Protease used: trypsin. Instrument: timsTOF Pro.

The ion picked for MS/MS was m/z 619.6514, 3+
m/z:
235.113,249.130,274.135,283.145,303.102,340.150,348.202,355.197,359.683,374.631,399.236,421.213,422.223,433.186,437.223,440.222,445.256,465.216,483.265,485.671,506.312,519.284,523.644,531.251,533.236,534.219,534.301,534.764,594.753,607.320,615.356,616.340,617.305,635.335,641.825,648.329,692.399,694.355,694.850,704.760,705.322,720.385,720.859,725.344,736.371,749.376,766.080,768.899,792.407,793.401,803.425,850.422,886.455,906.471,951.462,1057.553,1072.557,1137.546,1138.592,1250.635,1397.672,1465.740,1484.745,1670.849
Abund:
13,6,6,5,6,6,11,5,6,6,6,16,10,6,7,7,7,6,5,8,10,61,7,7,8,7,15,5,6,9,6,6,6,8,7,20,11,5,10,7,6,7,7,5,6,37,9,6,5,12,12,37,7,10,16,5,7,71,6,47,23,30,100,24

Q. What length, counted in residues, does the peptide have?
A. 17 residues in total.

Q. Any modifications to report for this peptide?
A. No, none.

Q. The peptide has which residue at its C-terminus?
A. The residue is arginine (R).

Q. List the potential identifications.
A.
  SVSVPHLWTTTEGTSVR 99%

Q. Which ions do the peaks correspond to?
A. b3 = 274.135 | int(PHL) = 348.202 | b4-H2O = 355.197 | y5 = 519.284 | b6 = 607.320 | y11-NH3^2 = 617.305 | y6 = 648.329 | y12^2 = 694.355 | int(PHLWTT) = 736.371 | y7 = 749.376 | y14^2 = 792.407 | y8 = 850.422 | b8 = 906.471 | y9 = 951.462 | y10 = 1137.546 | y11 = 1250.635 | y13 = 1484.745 | y15 = 1670.849

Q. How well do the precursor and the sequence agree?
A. Taking 619.6549 as the calculated m/z, the error equals -5.6 ppm.

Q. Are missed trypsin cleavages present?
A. Missed cleavages: none.

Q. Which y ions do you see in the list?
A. y5, y6, y7, y8, y9, y10, y11, y12, y13, y14 and y15.